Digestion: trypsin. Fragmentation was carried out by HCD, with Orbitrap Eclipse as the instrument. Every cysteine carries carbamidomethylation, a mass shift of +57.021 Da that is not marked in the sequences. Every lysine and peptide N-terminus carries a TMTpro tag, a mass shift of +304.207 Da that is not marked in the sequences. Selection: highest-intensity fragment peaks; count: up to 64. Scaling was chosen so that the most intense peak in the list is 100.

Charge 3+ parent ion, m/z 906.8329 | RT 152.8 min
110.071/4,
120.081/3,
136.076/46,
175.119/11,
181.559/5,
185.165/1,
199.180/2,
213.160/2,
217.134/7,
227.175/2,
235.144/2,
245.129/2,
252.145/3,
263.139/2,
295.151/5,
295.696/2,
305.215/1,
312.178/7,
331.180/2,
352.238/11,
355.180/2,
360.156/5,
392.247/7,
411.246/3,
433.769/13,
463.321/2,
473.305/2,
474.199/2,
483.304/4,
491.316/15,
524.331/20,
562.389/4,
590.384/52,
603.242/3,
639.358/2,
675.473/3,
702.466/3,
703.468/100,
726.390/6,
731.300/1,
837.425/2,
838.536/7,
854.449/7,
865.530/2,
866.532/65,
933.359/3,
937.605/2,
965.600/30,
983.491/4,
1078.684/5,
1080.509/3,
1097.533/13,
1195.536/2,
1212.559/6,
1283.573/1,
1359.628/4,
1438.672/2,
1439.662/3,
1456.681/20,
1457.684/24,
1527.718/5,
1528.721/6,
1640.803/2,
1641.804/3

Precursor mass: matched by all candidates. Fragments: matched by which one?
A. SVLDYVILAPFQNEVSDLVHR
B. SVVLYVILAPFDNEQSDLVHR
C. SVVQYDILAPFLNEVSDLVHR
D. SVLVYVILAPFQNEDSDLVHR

SVVLYVILAPFDNEQSDLVHR, labeled B. b and y ions matched to peaks: 8 for A, 21 for B, 9 for C and 17 for D.

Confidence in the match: 99%
Ions assigned:
175.119 y_1
312.178 y_2
411.246 y_3
524.331 y_4
639.358 y_5
726.390 y_6
854.449 y_7
983.491 y_8
1097.533 y_9
1212.559 y_10
1359.628 y_11
1456.681 y_12
1527.718 y_13
1640.803 y_14
392.247 b_1
491.316 b_2
590.384 b_3
703.468 b_4
866.532 b_5
965.600 b_6
1078.684 b_7
295.151 y_2-NH3
837.425 y_7-NH3
1080.509 y_9-NH3
1195.536 y_10-NH3
1438.672 y_12-H2O
1439.662 y_12-NH3
473.305 b_2-H2O
463.321 a_2
562.389 a_3
675.473 a_4
838.536 a_5
937.605 a_6
185.165 int(VL-CO)
199.180 int(IL-CO)
213.160 int(VL)
217.134 int(PF-CO)
227.175 int(IL)
235.144 int(YV-CO)
245.129 int(PF)
263.139 int(YV)
360.156 int(PFD)
474.199 int(PFDN)
603.242 int(PFDNE)
731.300 int(PFDNEQ)
110.071 H immonium
120.081 F immonium
136.076 Y immonium
305.215 tag ion
1457.684 y_12 M+1
1528.721 y_13 M+1
1641.804 y_14 M+1